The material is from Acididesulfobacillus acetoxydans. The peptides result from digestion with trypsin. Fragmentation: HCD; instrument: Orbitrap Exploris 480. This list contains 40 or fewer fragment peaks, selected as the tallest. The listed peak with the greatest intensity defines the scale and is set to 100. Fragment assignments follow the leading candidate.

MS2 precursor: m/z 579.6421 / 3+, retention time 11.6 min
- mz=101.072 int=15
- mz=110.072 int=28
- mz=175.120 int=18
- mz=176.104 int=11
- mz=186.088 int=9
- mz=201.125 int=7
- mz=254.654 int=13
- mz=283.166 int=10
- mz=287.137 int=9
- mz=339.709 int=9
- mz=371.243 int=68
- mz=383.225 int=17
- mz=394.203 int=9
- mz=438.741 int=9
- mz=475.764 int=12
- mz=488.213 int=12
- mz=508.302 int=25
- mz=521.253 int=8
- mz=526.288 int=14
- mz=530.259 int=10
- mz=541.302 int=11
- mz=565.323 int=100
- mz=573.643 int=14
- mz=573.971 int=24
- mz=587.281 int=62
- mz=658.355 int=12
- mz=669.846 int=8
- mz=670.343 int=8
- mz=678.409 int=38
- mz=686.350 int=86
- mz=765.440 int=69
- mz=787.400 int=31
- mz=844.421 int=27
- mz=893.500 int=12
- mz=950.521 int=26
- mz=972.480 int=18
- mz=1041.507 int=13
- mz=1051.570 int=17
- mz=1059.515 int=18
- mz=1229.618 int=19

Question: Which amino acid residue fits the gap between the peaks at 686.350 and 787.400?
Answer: Gap of 101.050 observed, consistent with residue mass 101.048 for threonine (T).

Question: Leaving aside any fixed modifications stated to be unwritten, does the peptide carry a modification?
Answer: None to report.

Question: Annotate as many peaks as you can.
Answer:
- y1+, 175.120
- y3+, 371.243
- y4+, 508.302
- y4++, 254.654
- y5+, 565.323
- y5++, 283.166
- y6+, 678.409
- y6++, 339.709
- y7+, 765.440
- y7++, 383.225
- y8+, 893.500
- y9+, 950.521
- y9++, 475.764
- y10+, 1051.570
- y10++, 526.288
- y15+++, 541.302
- b4+, 488.213
- b5+, 587.281
- b6+, 686.350
- b7+, 787.400
- b7++, 394.203
- b8+, 844.421
- b9+, 972.480
- b10+, 1059.515
- b10++, 530.259
- b12+, 1229.618
- y8-NH3++, 438.741
- b10-H2O+, 1041.507
- b10-H2O++, 521.253
- a6+, 658.355
- precursor-H2O+++, 573.643
- precursor-NH3+++, 573.971
- GQ internal, 186.088
- TV internal, 201.125
- TGQ internal, 287.137
- immonium Q, 101.072
- immonium H, 110.072

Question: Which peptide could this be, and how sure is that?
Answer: DRDTVVTGQSLGHPVR (confidence 0.99)